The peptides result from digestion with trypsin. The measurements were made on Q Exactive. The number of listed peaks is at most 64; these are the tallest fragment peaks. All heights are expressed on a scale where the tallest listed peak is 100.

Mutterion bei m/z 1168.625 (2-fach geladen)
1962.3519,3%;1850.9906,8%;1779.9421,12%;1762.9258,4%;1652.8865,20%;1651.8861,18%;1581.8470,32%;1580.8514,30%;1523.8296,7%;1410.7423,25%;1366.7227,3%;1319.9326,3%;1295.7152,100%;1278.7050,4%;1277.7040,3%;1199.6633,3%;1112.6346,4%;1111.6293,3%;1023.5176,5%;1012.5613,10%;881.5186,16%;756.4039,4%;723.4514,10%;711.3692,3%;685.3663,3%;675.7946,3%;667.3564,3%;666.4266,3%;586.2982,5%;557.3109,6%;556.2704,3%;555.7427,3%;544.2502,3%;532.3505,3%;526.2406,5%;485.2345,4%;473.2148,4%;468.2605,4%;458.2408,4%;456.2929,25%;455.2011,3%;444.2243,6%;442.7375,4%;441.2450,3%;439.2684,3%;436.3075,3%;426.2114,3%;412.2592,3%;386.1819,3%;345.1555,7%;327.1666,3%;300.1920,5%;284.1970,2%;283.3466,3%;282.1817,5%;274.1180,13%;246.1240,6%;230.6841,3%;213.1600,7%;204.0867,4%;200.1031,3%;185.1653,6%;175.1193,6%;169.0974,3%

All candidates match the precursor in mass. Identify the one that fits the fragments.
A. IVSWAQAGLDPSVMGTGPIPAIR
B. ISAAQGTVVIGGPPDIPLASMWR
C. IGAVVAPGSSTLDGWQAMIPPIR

Answer: A
Match counts for b and y ions: 19 for A, 1 for B and 2 for C.

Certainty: very strong
What each peak is: PA internal = 169.0974 | y1+ = 175.1193 | a2+ = 185.1653 | AQ internal = 200.1031 | b2+ = 213.1600 | SW-CO internal = 246.1240 | SW internal = 274.1180 | b3-H2O+ = 282.1817 | b3+ = 300.1920 | SWA internal = 345.1555 | WAQ internal = 386.1819 | y4-NH3+ = 439.2684 | VSWA internal = 444.2243 | y4+ = 456.2929 | b4-H2O+ = 468.2605 | SWAQ internal = 473.2148 | b5+ = 557.3109 | y6+ = 666.4266 | b6-H2O+ = 667.3564 | b6+ = 685.3663 | y7+ = 723.4514 | b7+ = 756.4039 | y9+ = 881.5186 | y10+ = 1012.5613 | b10-H2O+ = 1023.5176 | y11+ = 1111.6293 | y11+ iso1 = 1112.6346 | y13-H2O+ = 1277.7040 | y13-H2O+ iso1 = 1278.7050 | y13+ = 1295.7152 | y14+ = 1410.7423 | y15+ = 1523.8296 | y16+ = 1580.8514 | y16+ iso1 = 1581.8470 | y17+ = 1651.8861 | y17+ iso1 = 1652.8865 | y18-NH3+ = 1762.9258 | y18+ = 1779.9421 | y19+ = 1850.9906